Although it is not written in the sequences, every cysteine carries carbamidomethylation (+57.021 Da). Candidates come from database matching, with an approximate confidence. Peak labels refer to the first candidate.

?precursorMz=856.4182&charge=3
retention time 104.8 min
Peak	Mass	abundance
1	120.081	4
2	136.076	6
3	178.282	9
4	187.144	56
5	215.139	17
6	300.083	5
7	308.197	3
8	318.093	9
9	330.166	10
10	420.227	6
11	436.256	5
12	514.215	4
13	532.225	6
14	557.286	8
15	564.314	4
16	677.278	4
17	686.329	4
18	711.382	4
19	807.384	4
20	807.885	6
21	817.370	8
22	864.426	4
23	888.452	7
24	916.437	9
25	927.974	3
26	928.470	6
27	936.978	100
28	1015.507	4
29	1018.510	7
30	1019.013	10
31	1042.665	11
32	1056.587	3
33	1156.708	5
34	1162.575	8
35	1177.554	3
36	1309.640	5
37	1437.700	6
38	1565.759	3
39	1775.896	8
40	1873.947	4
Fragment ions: 420.227 y3, 557.286 y4, 686.329 y5, 817.370 y6, 916.437 y7, 1015.507 y8, 1162.575 y9, 1309.640 y10, 1437.700 y11, 1565.759 y12, 1775.896 y14, 888.452 y14++, 936.978 y15++, 1018.510 y16++, 215.139 b2, 330.166 b3, 532.225 b5, 927.974 y15-H2O++, 928.470 y15-NH3++, 514.215 b5-H2O, 677.278 b6-H2O, 187.144 a2, 300.083 int(DSD-H2O), 308.197 int(PPL), 318.093 int(DSD), 436.256 int(PPLQ), 564.314 int(PPLQQ), 711.382 int(PPLQQF), 120.081 imm F, 136.076 imm Y, 1019.013 y16++ isotope
Hits:
- TLDSDYPPLQQFFVVMEHCLK | 99%
Mods: only the fixed ones
Molecular formula: C117H175N27O34S2
Calculated monoisotopic mass: 2566.2236 Da
Explained intensity: 87%
Bonds covered: 15 of 20
From protein: RUN and FYVE domain-containing protein 2 (RUFY2, Q8WXA3)
Residues: 35-55
Taxon: Homo sapiens

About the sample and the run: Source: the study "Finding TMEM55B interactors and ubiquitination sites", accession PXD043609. In terms of species, the sample is from Homo sapiens. Experimental condition: strain: U2OS; material: cells; genotype: overexpression of TMEM55B-GFP; extract: GFP immunoprecipitation, gel bands. The sample was digested using trypsin. The fragmentation method was HCD, and the measurements were made on Orbitrap Fusion Lumos.